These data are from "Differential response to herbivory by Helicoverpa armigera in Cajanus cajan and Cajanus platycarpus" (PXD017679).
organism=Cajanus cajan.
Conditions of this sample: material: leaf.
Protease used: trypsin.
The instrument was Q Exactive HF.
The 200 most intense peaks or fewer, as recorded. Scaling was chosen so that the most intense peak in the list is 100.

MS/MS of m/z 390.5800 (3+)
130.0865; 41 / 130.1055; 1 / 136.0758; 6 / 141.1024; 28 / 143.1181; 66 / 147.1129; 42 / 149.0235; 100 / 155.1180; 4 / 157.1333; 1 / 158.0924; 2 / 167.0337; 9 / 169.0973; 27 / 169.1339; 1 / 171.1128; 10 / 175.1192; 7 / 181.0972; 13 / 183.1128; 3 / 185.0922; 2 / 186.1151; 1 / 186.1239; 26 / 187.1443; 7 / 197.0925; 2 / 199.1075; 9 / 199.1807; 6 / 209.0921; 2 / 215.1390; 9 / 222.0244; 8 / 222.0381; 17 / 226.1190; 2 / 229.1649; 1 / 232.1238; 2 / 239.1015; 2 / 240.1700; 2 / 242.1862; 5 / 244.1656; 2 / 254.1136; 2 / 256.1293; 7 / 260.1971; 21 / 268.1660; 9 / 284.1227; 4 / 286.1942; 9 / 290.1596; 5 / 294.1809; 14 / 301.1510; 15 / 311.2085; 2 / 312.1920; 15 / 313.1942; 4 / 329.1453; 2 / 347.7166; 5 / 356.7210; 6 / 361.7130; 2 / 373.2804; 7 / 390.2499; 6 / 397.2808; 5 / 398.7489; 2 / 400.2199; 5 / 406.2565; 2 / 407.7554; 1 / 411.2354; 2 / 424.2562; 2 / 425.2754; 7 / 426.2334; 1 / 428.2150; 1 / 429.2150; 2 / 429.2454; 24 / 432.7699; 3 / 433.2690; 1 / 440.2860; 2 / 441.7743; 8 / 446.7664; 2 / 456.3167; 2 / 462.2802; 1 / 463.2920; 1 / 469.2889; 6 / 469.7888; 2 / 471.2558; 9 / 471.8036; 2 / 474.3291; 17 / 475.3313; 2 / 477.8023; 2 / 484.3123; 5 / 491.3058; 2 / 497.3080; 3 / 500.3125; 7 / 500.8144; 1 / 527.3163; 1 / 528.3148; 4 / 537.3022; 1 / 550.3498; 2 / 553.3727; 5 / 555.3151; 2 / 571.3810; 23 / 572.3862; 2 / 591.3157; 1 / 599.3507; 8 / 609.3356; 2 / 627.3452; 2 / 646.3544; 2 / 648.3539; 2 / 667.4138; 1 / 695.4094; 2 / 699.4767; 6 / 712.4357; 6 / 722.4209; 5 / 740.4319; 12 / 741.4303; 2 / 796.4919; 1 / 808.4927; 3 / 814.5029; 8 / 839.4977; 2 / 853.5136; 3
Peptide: AVK[Carbamidomethyl]DKPTLIK
Estimated confidence: 90%
Other contenders: none
Modified residues: carbamidomethylation on K3
Calculated monoisotopic mass: 1168.7180 Da
Precursor mass error: +0.2 ppm
Share of listed intensity explained: 45%
Bonds covered: 8 of 9
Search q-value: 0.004
Protein match: transketolase (KK1_031309, A0A151RWZ7)
Protein positions: 316-325
Protein's organism: Cajanus cajan
Observed mass: 1168.718 Da
Fragment annotation:
- 147.1129: y1
- 260.1971: y2
- 373.2804: y3
- 187.1443: y3^2
- 474.3291: y4
- 571.3810: y5
- 286.1942: y5^2
- 699.4767: y6
- 814.5029: y7
- 407.7554: y7^2
- 500.3125: y8^2
- 171.1128: b2
- 471.2558: b4
- 599.3507: b5
- 130.0865: y1-17
- 242.1862: y2-18
- 456.3167: y4-18
- 553.3727: y5-18
- 796.4919: y7-18
- 398.7489: y7-18^2
- 491.3058: y8-18^2
- 446.7664: b8-18^2
- 143.1181: a2
- 294.1809: int PTL-18
- 312.1920: int PTL
- 400.2199: int VK[Carbamidomethyl]D
- 425.2754: int PTLI
- 429.2454: int K[Carbamidomethyl]DK
- 440.2860: int KPTL
- 528.3148: int VK[Carbamidomethyl]DK
- 313.1942: int PTL iso1
- 475.3313: y4 iso1
- 500.8144: y8^2 iso1
- 572.3862: y5 iso1